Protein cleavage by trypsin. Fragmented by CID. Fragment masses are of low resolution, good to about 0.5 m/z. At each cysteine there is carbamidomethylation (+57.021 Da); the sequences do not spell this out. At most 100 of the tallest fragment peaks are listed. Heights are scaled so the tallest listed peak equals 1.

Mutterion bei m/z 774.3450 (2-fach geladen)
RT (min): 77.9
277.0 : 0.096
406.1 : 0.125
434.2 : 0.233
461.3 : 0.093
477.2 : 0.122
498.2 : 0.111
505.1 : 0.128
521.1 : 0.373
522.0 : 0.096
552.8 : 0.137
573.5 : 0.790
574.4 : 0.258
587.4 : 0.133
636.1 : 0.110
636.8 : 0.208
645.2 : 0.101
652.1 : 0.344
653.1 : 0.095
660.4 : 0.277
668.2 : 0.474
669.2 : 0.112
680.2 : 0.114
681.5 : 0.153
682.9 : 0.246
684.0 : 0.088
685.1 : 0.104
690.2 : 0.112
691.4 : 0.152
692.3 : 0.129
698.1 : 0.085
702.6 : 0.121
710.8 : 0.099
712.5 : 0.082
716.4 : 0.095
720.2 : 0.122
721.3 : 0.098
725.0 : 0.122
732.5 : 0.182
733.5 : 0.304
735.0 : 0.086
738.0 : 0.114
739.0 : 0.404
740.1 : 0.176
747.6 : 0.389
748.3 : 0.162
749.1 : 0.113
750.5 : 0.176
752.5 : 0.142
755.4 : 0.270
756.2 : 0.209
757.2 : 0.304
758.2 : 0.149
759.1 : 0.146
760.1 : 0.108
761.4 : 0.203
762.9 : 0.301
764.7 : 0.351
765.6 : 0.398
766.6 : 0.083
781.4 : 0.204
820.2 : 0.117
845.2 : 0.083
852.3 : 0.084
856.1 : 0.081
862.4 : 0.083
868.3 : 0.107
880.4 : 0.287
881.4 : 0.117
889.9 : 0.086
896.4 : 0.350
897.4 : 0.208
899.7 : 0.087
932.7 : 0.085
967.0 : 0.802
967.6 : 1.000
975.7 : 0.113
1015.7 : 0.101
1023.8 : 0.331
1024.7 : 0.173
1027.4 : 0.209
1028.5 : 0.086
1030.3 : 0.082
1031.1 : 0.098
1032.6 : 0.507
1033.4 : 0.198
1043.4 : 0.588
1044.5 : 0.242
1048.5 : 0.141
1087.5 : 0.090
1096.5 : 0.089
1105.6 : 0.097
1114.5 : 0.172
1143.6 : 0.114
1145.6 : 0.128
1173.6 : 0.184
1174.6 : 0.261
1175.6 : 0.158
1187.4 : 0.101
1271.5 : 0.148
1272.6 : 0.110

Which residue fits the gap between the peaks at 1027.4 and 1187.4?
Between the peaks lies a gap of 160.0, matching cysteine (C) with carbamidomethylation, for which the residue mass is 160.0.

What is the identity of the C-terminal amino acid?
Arginine (R)

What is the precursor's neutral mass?
1546.675 Da, the result of (m/z minus 1.00728) times 2.

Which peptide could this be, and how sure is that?
FEEVFDLFCEGR
Estimated confidence: 99%
Runners-up: none close

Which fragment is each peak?
277.0,b2
406.1,b3
477.2,a4
505.1,b4
521.1,y4
522.0,y4 13C
668.2,y5
669.2,y5 13C
765.6,prec-H2O 2+
781.4,y6
880.4,b7
881.4,b7 13C
896.4,y7
897.4,y7 13C
1027.4,b8
1028.5,b8 13C
1043.4,y8
1044.5,y8 13C
1187.4,b9
1271.5,y10
1272.6,y10 13C

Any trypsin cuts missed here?
None present.

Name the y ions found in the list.
y4, y5, y6, y7, y8 and y10.

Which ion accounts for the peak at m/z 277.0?
m/z 277.0 = b2; the first 2 residues (FE), charge 1+.

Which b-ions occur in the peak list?
b2, b3, b4, b7, b8 and b9.